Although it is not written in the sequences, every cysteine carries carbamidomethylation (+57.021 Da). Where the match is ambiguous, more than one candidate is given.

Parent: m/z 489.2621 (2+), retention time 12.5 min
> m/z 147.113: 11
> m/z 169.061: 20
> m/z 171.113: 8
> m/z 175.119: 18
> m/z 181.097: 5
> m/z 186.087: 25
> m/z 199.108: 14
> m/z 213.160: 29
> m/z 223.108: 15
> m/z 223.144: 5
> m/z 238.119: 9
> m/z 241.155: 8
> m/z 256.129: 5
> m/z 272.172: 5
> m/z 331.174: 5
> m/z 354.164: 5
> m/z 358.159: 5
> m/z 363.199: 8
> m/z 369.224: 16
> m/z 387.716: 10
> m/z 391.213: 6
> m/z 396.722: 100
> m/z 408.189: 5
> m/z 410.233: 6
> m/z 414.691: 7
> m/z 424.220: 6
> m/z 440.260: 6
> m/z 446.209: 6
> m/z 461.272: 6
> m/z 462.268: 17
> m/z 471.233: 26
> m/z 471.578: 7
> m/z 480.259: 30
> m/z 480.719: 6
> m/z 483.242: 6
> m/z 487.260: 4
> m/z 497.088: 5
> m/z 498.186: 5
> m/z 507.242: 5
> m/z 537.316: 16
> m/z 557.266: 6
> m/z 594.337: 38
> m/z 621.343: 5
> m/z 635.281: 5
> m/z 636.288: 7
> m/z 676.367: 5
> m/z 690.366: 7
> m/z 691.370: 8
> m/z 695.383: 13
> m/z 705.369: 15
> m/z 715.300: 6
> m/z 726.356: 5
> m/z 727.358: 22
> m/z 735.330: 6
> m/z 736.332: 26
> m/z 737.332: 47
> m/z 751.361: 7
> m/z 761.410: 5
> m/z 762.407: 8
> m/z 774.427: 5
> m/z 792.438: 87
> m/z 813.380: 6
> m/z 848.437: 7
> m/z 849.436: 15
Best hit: GQPTGPAPPR (0.99)
Precursor error: +0.6 ppm
Share of listed intensity explained: 50%
Bonds covered: 8 of 9
Source protein: RNA recognition motif-containing protein (TGME49_305850, A0A125YMV8)
Observed mass: 976.510 Da
Order taken from the database: G1-Q2
Assigned peaks: 396.722 is y8++, 792.438 is y8+, 594.337 is y6+, 480.259 is prec-H2O++, 186.087 is b2+, 169.061 is b2-NH3+, 175.119 is y1+, 537.316 is y5+, 369.224 is y3+, 199.108 is int. PT, 695.383 is y7+, 387.716 is y8-H2O++, 238.119 is int. PTG-H2O, 171.113 is int. PT-CO, 440.260 is y4+, 424.220 is int. PTGPA, 181.097 is int. PT-H2O, 272.172 is y2+, 774.427 is y8-H2O+, 256.129 is int. PTG

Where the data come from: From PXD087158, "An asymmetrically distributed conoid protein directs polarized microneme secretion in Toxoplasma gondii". Species of origin: Toxoplasma gondii ME49. Conditions of this sample: extract: streptavidin enrichment of biotinylated proteins, in-gel tryptic digest. Protein cleavage by trypsin.